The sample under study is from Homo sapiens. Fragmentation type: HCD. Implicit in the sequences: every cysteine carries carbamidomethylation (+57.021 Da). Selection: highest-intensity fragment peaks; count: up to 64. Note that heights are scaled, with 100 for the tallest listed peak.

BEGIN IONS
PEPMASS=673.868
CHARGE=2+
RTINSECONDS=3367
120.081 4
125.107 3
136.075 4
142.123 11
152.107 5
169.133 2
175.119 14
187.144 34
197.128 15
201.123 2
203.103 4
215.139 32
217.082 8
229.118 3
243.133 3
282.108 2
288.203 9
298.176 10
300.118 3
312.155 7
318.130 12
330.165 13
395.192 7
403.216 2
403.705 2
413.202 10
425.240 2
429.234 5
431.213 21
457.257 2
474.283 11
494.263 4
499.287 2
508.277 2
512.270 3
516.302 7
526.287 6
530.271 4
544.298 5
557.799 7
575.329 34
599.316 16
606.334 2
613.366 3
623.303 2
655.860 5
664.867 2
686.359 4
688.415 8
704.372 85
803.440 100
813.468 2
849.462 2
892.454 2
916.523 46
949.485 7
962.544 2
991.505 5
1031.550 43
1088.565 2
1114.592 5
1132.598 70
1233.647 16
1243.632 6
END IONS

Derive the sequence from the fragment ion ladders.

The neutral mass calculated from the precursor m/z 673.868 and charge 2+ is 1345.721 Da.

The y series goes from the C-terminus, and its starting value is water plus a proton (19.018):
y1 175.119: +156.101 = R
y2 288.203: +113.084 = L/I
y3 474.283: +186.080 = W
y4 575.329: +101.046 = T
y5 704.372: +129.043 = E
y6 803.440: +99.068 = V
y7 916.523: +113.083 = L/I
y8 1031.550: +115.027 = D
y9 1132.598: +101.048 = T
y10 1233.647: +101.049 = T
Beyond the last y ion, up to the whole peptide (MH+): 113.08 = L/I

b series, N-terminal end first, starting from the mass of a proton (1.007):
b2 215.139: +214.132 = a gap consistent with L/I + T
b4 431.213: +216.074 = a gap consistent with D + T, or E + S
b5 544.298: +113.085 = L/I

Match: LTTDLVETWLR, calculated mass 1345.724 Da. These steps cannot tell L from I.

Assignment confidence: firm, 99%
Peak labels: y1 at 175.119; y2 at 288.203; y3 at 474.283; y4 at 575.329; y5 at 704.372; y6 at 803.440; y7 at 916.523; y8 at 1031.550; y9 at 1132.598; y10 at 1233.647; b2 at 215.139; b4 at 431.213; b5 at 544.298; y3-NH3 at 457.257; y5-H2O at 686.359; y9-H2O at 1114.592; y9-H2O 2+ at 557.799; b2-H2O at 197.128; b3-H2O at 298.176; b4-H2O at 413.202; b5-H2O at 526.287; a2 at 187.144; a4 at 403.216; a5 at 516.302; p-H2O 2+ at 664.867; int(DL-CO) at 201.123; int(TT) at 203.103; int(TD) at 217.082; int(DL) at 229.118; int(TTD-H2O) at 300.118; int(TDL-H2O) at 312.155; int(TTD) at 318.130; int(TDL) at 330.165; int(TDLV) at 429.234